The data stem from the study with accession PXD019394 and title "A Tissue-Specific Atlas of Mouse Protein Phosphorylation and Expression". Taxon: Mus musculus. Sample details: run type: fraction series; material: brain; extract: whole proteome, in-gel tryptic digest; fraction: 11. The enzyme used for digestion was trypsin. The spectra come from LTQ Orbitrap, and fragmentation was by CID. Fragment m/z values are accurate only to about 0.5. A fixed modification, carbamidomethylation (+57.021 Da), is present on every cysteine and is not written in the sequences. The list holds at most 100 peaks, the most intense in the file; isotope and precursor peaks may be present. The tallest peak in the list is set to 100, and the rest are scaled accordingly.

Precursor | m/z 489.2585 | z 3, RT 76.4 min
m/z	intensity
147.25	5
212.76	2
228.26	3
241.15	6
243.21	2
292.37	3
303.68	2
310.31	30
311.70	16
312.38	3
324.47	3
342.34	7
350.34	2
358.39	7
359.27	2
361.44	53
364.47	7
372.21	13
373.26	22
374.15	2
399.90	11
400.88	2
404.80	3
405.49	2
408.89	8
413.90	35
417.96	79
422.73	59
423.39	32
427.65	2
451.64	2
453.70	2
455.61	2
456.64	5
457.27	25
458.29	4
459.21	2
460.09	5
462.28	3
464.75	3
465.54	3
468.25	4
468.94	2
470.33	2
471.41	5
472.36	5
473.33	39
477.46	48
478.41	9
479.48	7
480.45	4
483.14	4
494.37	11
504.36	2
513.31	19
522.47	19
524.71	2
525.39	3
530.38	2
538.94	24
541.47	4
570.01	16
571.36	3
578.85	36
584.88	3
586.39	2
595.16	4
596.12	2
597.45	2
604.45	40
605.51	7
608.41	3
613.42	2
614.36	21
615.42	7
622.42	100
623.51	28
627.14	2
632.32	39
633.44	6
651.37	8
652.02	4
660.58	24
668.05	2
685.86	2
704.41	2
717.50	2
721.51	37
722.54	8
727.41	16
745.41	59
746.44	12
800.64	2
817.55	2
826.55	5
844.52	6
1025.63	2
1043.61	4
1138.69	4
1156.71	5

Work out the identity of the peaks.
y1 +K 147.25
y2 +Y 310.31
y3 +I 423.39
y4 +A 494.37
y5 +Q 622.42
y5++ 311.70
y6 +V 721.51
y6++ 361.44
y7++ +I 417.96
y9++ +LE 538.94
b5 632.32
b6 +I 745.41
b6++ 373.26
b7 +V 844.52
b7++ 422.73
b9 +QA 1043.61
b9++ 522.47
b10 +I 1156.71
b10++ 578.85
b11++ +Y 660.58
b2-H2O 241.15
b3-H2O 372.21
b5-H2O 614.36
b6-H2O 727.41
b7-H2O++ 413.90
b9-H2O++ 513.31
b10-H2O 1138.69
b10-H2O++ 570.01
y10++ or y5-H2O 604.45
b5-H2O 13C 615.42
y5 13C 623.51
b5 13C 633.44
y6 13C 722.54
b6 13C 746.44

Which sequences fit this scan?
- EEMLEIVQAIYK - very high

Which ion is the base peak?
What appears at m/z 622.42 is y5, namely the last 5 residues (QAIYK), charge 1+.

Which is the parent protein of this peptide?
Neuron-specific calcium-binding protein hippocalcin (Hpca, P84075), residues 119 to 130.

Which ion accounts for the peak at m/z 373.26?
The identity of the m/z 373.26 peak is b6++: the first 6 residues (EEMLEI), charge 2+.

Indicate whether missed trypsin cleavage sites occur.
Missed cleavages: none.